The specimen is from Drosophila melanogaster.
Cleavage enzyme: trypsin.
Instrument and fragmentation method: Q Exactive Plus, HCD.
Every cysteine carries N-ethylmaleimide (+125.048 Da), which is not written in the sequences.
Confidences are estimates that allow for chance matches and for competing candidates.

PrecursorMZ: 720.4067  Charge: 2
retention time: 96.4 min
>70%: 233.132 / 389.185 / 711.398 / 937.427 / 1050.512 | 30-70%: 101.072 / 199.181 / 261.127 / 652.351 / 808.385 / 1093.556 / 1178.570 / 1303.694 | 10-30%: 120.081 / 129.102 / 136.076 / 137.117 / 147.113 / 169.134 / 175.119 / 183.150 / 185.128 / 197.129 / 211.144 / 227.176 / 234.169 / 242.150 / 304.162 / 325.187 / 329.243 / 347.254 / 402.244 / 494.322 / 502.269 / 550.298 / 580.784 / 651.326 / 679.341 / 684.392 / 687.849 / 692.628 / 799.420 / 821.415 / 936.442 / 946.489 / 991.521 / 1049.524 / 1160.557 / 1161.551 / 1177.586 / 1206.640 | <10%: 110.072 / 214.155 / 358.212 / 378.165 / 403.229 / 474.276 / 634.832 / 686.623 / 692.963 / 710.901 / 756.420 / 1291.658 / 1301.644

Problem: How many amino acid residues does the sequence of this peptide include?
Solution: It contains 12 residues.

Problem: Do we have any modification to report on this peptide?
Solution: Yes, this peptide carries a heavy SILAC label on K1 and a heavy SILAC label on R12.

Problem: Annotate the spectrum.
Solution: y1 = 185.128, y6 = 684.392, y7 = 799.420, y8 = 946.489, y9 = 1093.556, y10 = 1206.640, y11 = 1303.694, y11++ = 652.351, b2 = 234.169, b3 = 347.254, b4 = 494.322, b6 = 756.420, b3-H2O = 329.243, parent-H2O++ = 711.398, int. PLF = 358.212, imm(F) = 120.081

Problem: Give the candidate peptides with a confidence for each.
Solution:
  K[+8.0142]PLFFDEGTVLR[+10.0083]	near certain

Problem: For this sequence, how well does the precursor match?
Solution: We calculate m/z 720.4042, so the error is +3.4 ppm.